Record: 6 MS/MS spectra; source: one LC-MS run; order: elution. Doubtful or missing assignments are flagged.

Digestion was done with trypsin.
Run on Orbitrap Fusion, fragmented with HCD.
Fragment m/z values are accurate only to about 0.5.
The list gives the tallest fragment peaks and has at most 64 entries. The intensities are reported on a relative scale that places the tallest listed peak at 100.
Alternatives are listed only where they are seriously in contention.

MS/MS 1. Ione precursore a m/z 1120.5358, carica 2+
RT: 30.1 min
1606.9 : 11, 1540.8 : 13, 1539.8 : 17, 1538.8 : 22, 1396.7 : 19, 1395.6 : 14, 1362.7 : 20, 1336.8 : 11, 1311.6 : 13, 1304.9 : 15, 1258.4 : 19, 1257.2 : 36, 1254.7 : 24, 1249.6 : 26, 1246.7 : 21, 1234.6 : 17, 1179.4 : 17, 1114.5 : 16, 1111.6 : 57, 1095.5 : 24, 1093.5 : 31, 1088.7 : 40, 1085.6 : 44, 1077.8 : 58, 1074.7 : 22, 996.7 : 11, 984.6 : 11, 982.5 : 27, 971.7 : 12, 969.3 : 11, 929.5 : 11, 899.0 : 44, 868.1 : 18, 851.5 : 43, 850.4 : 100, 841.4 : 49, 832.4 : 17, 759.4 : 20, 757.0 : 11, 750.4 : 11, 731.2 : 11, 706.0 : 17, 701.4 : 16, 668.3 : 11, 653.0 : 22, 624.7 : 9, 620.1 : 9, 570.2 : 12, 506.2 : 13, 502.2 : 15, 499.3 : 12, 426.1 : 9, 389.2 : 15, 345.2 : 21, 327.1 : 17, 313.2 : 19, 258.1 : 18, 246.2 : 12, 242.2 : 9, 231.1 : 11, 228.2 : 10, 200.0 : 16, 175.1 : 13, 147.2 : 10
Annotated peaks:
y1: 147.2
b3-H2O: 228.2
b3: 246.2
y2-H2O: 258.1
b4-H2O: 327.1
b4: 345.2
b5-H2O: 426.1
y4: 506.2
b8: 731.2
y14^2: 841.4
a9: 850.4
b16^2: 868.1
y15^2: 899.0
p-H2O^2: 1111.6
y11: 1362.7
b15: 1606.9
Candidate peptides:
1. ASSVVN(deam)TAFEQREVSQTEEK, probability 95%
Precursor error: -1.5 ppm; Backbone bonds with an ion: 9 of 19; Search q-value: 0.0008

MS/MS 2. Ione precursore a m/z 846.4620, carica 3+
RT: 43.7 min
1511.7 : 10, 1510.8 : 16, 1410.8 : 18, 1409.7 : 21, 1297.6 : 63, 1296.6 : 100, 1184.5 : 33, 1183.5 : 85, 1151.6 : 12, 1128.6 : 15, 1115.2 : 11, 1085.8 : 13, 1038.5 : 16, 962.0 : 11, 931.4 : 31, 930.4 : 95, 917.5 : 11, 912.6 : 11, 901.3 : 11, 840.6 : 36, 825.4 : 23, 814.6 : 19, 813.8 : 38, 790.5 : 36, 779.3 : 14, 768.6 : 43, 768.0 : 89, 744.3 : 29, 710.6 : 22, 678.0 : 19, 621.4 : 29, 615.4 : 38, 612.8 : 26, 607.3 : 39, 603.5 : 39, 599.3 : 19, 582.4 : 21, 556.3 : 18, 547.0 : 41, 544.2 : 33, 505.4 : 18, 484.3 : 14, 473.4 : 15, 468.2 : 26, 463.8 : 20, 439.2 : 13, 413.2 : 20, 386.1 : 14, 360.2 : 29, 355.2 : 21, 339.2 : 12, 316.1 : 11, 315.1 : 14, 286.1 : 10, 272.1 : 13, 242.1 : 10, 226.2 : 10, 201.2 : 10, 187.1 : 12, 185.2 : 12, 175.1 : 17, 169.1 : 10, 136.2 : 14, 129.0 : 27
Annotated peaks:
a1: 129.0
y1: 175.1
b3: 355.2
y3: 360.2
b7^2: 413.2
b8^2: 463.8
b4: 468.2
y5: 544.2
b5: 582.4
y6: 615.4
b11^2: 621.4
b12^2: 678.0
b6: 710.6
y7: 744.3
b7: 825.4
p-H2O^3: 840.6
y9: 930.4
y9 isotope: 931.4
b18^2: 962.0
b10: 1128.6
y12: 1183.5
y12 isotope: 1184.5
y13: 1296.6
y13 isotope: 1297.6
y14: 1409.7
y14 isotope: 1410.8
y15: 1510.8
y15 isotope: 1511.7
Candidate peptides:
1. RVVINKDTTTIID(-h2o)GVGEEAAIQGR, probability 85%
2. none of these, probability 15%
Precursor error: +1.3 ppm; Backbone bonds with an ion: 16 of 23; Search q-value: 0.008

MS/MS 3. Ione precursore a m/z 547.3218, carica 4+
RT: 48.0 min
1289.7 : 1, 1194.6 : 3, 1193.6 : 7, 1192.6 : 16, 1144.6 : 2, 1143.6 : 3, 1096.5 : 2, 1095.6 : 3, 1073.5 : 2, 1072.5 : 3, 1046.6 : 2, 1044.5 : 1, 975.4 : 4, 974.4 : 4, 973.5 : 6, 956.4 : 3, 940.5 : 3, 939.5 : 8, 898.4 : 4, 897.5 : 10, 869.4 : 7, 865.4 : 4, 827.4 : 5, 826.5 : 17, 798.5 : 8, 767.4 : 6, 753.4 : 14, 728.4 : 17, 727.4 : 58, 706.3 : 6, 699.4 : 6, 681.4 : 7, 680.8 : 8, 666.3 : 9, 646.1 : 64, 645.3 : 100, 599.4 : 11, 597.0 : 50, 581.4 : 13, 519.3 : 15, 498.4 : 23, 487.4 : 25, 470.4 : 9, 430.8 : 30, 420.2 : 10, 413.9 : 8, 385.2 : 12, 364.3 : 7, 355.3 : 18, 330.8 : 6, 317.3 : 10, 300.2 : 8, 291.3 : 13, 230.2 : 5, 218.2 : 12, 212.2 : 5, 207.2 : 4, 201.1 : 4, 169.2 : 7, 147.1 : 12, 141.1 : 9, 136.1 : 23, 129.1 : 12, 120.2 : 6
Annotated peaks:
y1-H2O: 129.1
y1: 147.1
y2-NH3: 201.1
y2: 218.2
b5-H2O^2: 291.3
y3-NH3 or b5^2: 300.2
y3: 317.3
b6-H2O^2: 355.3
b6^2: 364.3
b3: 385.2
b7^2: 413.9
y13^3: 430.8
y9^2 or a4: 470.4
y15^3: 487.4
b4: 498.4
b5-H2O: 581.4
y12^2: 597.0
b5: 599.4
y13^2: 645.3
b13-NH3^2 or b13-H2O^2: 666.3
a6: 699.4
b6: 727.4
b6 isotope: 728.4
y7: 767.4
a7: 798.5
b7: 826.5
b7 isotope: 827.4
b8: 897.5
b8 isotope: 898.4
y9: 939.5
y9 isotope: 940.5
y11: 1095.6
y11 isotope: 1096.5
y12: 1192.6
y12 isotope: 1193.6
y13: 1289.7
Candidate peptides:
1. (ac)-KTLLTQVAPPGVTAHVVDVAK, probability 30%
2. K(ac)TLLTQVAPPGVTAHVVDVAK, probability 15%
3. none of these, probability 55%
The doubt is over which residue is modified.

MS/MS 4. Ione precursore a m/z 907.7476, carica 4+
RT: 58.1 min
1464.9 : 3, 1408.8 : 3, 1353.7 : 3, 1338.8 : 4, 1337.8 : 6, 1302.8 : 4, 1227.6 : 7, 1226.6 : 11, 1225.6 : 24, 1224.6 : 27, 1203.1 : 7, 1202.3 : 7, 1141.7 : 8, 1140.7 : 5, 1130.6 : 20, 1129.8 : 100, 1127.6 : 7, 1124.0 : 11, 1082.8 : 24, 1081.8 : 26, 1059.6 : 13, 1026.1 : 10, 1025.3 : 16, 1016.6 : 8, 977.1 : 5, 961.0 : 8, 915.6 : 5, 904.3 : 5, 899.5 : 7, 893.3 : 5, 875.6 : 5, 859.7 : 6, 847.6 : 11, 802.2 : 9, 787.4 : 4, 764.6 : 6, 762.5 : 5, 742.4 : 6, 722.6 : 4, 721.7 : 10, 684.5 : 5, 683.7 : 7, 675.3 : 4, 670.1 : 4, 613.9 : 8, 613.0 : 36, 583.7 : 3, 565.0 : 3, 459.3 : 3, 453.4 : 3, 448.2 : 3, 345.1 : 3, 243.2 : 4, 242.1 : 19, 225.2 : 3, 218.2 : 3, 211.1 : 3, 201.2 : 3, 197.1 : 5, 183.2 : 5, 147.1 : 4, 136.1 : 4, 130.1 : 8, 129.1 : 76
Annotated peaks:
y1-H2O: 129.1
y1: 147.1
y2: 218.2
b2-NH3: 225.2
b2: 242.1
y4: 459.3
y11^2: 613.0
b18^3 or y19-H2O^3: 721.7
y7: 787.4
b20^3 or y14^2: 802.2
y26^3: 1016.6
y27^3: 1059.6
b18^2 or y19-H2O^2: 1081.8
y10: 1127.6
y29^3: 1129.8
y20^2: 1140.7
y11: 1224.6
y11 isotope: 1225.6
y12: 1337.8
y12 isotope: 1338.8
b25^2: 1464.9
Candidate peptides:
1. LKPLELTQ(deam)THWVTLHNIHQLPPDQSQIQLAK, probability 25%
2. LKPLELTQTHWVTLHN(deam)IHQLPPDQSQIQLAK, probability 25%
3. LKPLELTQTHWVTLHNIHQLPPDQSQIQLAK isolated at M+1, probability 20%
4. LKPLELTQTHWVTLHNIHQ(deam)LPPDQSQIQLAK, probability 15%
5. none of these, probability 15%

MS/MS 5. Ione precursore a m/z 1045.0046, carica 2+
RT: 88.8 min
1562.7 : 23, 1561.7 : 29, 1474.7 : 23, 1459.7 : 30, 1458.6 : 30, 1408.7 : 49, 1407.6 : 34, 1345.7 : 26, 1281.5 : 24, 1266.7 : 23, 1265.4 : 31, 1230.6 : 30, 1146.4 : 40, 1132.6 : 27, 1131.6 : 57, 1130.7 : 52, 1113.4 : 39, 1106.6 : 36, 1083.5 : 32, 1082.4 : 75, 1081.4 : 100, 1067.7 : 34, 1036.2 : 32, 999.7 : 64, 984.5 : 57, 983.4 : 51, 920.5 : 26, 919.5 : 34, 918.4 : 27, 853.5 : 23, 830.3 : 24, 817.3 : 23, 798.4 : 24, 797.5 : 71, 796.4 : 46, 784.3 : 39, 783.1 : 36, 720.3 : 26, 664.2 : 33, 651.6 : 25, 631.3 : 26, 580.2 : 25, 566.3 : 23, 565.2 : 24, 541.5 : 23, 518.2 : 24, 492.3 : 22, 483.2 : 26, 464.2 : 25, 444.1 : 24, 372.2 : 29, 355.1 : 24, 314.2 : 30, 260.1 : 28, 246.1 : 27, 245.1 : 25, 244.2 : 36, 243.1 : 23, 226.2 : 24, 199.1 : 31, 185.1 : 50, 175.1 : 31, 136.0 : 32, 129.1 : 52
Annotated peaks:
y1: 175.1
b2: 185.1
y2: 246.1
b3: 314.2
y4: 464.2
y9-H2O^2: 483.2
y9^2: 492.3
y5: 565.2
y7: 783.1
y9: 983.4
p-H2O^2: 1036.2
b10: 1106.6
y10: 1130.7
Candidate peptides:
1. LAQ(deam)TNSEDVFSLAM(ox)TAFAR, probability 45%
2. LAQTN(deam)SEDVFSLAM(ox)TAFAR, probability 5%
3. none of these, probability 50%
The doubt is over which residue is modified.

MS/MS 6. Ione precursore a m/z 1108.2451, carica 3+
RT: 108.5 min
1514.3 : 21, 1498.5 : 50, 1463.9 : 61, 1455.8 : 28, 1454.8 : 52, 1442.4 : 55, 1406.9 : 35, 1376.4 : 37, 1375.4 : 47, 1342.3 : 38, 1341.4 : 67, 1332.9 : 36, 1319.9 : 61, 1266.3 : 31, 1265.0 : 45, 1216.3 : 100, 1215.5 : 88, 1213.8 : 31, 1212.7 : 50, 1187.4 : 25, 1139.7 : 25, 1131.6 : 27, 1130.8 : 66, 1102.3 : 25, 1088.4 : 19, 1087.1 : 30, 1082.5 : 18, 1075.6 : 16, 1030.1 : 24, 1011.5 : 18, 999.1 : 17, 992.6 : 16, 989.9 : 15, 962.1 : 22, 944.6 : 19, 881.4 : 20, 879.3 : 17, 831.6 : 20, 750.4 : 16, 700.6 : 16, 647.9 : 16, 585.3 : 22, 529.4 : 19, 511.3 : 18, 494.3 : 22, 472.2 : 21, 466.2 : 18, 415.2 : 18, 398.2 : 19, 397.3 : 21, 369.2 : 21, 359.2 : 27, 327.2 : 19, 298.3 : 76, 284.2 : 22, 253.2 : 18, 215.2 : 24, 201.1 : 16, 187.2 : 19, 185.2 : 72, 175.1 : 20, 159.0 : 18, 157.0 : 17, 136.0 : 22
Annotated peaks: nothing assigned
Candidate peptides: no confident match